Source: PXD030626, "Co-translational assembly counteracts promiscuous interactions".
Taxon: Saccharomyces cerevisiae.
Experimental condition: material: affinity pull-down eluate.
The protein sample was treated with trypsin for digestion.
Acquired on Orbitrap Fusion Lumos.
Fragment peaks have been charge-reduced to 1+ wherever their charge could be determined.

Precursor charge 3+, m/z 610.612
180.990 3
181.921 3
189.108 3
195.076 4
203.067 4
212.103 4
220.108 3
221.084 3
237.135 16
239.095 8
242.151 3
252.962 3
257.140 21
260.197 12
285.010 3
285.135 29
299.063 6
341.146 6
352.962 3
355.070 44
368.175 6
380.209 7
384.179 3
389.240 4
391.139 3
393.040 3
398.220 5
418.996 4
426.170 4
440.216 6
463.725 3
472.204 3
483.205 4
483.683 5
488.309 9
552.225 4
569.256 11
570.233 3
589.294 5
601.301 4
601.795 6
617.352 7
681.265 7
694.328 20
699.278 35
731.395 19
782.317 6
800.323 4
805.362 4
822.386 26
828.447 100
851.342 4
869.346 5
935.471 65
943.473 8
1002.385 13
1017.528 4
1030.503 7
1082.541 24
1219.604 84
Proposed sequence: VHMDSETSDPNEVEIK - very strong
Formula: C75H120N20O31S
Taxon: Saccharomyces cerevisiae
Residues whose order the peaks leave open: V1-H2, I15-K16
Fragment annotation: 237.14 b2, 260.20 y2, 341.15 int. PNE, 368.18 b3, 389.24 y3, 440.22 int. PNEV, 463.73 y8-NH3^2, 472.20 int. NEVE, 483.21 b4, 488.31 y4, 552.23 b5-H2O, 569.26 int. PNEVE, 570.23 b5, 617.35 y5, 681.27 b6-H2O, 699.28 b6, 731.40 y6, 782.32 b7-H2O, 800.32 b7, 828.45 y7, 869.35 b8-H2O, 943.47 y8, 1002.39 b9, 1030.50 y9